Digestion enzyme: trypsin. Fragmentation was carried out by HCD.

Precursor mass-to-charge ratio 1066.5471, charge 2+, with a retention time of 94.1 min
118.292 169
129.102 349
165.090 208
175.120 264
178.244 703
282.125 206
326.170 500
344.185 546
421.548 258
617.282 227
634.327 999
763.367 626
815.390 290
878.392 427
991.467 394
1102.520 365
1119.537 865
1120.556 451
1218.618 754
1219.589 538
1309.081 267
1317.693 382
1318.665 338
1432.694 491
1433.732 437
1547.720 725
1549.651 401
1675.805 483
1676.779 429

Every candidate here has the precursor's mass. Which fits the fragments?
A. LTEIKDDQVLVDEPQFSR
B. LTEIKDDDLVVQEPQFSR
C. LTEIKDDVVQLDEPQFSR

C
Matched b and y ion counts: 9 for A, 8 for B and 12 for C.

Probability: 0.99
Ion assignments:
| m/z | ion |
|---|---|
| 634.327 | y5 |
| 1119.537 | y9 |
| 1218.618 | y10 |
| 1547.720 | y13 |
| 763.367 | y6 |
| 344.185 | b3 |
| 326.170 | b3-H2O |
| 1432.694 | y12 |
| 1675.805 | y14 |
| 878.392 | y7 |
| 991.467 | y8 |
| 1317.693 | y11 |
| 1102.520 | y9-NH3 |
| 175.120 | y1 |